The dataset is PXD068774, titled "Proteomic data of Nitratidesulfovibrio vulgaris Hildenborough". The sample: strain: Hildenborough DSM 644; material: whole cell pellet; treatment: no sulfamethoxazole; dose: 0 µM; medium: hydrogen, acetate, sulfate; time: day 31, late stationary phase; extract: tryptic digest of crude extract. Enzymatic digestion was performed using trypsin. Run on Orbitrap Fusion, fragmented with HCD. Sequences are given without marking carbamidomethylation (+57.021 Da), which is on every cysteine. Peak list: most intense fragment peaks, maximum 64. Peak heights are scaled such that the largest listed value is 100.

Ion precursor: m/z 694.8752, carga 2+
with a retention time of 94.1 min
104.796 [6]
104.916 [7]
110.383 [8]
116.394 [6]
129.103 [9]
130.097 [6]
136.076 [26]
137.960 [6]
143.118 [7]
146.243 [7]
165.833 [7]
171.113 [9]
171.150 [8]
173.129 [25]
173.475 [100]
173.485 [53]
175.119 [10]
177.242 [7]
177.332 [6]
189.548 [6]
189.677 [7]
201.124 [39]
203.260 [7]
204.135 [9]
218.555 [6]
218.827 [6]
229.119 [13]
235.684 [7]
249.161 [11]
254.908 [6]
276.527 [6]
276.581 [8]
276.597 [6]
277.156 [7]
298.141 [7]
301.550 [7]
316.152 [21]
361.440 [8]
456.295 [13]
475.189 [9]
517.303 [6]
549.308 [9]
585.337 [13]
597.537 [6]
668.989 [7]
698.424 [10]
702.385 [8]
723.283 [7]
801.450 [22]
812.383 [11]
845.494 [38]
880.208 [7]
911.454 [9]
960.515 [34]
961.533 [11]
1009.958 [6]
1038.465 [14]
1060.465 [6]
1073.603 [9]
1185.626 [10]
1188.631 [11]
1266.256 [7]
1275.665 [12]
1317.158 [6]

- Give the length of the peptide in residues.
  12 residues.

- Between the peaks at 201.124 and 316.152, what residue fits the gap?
  The observed gap, 115.028, agrees with the residue mass of aspartate (D), 115.027.

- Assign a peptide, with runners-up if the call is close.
  LSDLDFLEAPLR - 99%

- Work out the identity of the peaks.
  y1 = 175.119, y4 = 456.295, y5 = 585.337, y6 = 698.424, y7 = 845.494, y8 = 960.515, y9 = 1073.603, y10 = 1188.631, y11 = 1275.665, b2 = 201.124, b3 = 316.152, b3-H2O = 298.141, a2 = 173.129
Apparently also in the isolation window: DLMDIVGGAEALKG (2+, m/z 694.86): y2 = 204.135, b2 = 229.119, b4 = 475.189, y5 = 517.303, y8 = 702.385, y9 = 801.450